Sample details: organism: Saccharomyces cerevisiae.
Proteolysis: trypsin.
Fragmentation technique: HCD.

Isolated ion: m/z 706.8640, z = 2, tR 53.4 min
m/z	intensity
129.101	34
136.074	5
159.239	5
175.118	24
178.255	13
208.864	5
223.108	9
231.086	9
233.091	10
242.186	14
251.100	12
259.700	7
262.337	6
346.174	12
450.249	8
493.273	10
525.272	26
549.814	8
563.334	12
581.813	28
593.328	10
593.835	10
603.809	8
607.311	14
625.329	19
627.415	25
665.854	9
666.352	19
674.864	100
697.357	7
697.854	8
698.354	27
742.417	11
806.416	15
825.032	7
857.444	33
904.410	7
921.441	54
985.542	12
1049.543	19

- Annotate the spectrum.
  136.074 = imm. Y | 175.118 = y1 | 223.108 = a2 | 233.091 = b2-H2O | 242.186 = int. LK | 251.100 = b2 | 346.174 = b3-H2O | 450.249 = y3 | 493.273 = y8-CH4SO++ | 525.272 = y8++ | 549.814 = y9-CH4SO++ | 563.334 = y4 | 581.813 = y9++ | 593.328 = y10-CH4SO++ | 593.835 = y10-CH4SO++ iso1 | 607.311 = b5 | 625.329 = y10++ | 674.864 = precursor-CH4SO++ | 697.854 = precursor-H2O++ | 698.354 = precursor-NH3++ | 742.417 = y6-CH4SO | 806.416 = y6 | 857.444 = y7-CH4SO | 904.410 = y7-NH3 | 921.441 = y7 | 985.542 = y8-CH4SO | 1049.543 = y8

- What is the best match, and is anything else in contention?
  * YSLKDNEIM(ox)KR 99%

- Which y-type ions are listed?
  y1, y3, y4, y6, y7, y8, y9 and y10.

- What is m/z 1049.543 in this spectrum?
  Assignment for m/z 1049.543: y8, i.e. the last 8 residues (KDNEIMKR), charge 1+.

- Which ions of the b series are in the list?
  b2 and b5.